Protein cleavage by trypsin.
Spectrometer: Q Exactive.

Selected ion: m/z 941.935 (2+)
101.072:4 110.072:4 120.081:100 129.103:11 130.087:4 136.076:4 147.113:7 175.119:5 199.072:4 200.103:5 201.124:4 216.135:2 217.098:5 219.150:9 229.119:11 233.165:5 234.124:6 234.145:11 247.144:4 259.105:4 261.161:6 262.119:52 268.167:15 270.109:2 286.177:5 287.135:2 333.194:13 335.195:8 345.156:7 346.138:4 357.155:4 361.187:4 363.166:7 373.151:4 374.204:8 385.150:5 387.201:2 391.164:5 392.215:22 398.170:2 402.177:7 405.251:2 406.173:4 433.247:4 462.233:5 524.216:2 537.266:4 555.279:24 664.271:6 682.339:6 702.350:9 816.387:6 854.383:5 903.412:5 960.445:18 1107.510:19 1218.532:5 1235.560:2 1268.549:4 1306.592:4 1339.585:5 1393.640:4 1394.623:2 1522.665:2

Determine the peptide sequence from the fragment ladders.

Neutral precursor mass: 1881.855 Da, from m/z 941.935 at charge 2+.

y series | from C-terminus | start H2O + H+ (19.018):
y1 147.113: +128.095 = K
y2 234.145: +87.032 = S
y3 335.195: +101.050 = T
y4 392.215: +57.020 = G
y5 555.279: +163.064 = Y
y6 702.350: +147.071 = F
y7 816.387: +114.037 = N
y8 903.412: +87.025 = S
y9 960.445: +57.033 = G
y10 1107.510: +147.065 = F
y11 1235.560: +128.050 = Q
y12 1306.592: +71.032 = A
y13 1393.640: +87.048 = S
y14 1522.665: +129.025 = E
Last y ion to MH+: 360.20 = a gap, not read here

b series, N-terminal end first, starting from the mass of a proton (1.007):
b? 262.119: +261.112 = a mass that would fit F + N
b? 361.187: +99.068 = V

Combined: [261.112]VESAQFGSNFYGTSK. These steps give only the mass of each gap.

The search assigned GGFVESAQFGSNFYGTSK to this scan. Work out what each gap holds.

261.112 Da is GGF, whose residues add up to 261.111.
Calculated mass 1881.853 Da; observed 1881.855 Da.

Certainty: 99%
Peak labels:
101.072	Imm-Q
120.081	Imm-F
129.103	y1-H2O
130.087	y1-NH3
136.076	Imm-Y
147.113	y1
200.103	int(AQ)
201.124	int(VE-CO)
216.135	y2-H2O
219.150	int(FV-CO)
229.119	int(VE)
234.124	a3
234.145	y2
247.144	int(FV)
259.105	int(GSN)
262.119	b3
287.135	int(SAQ)
333.194	a4
335.195	y3
361.187	b4
374.204	y4-H2O
392.215	y4
406.173	int(FGSN)
537.266	y5-H2O
555.279	y5
702.350	y6
816.387	y7
903.412	y8
960.445	y9
1107.510	y10
1218.532	y11-NH3
1235.560	y11
1306.592	y12
1393.640	y13
1522.665	y14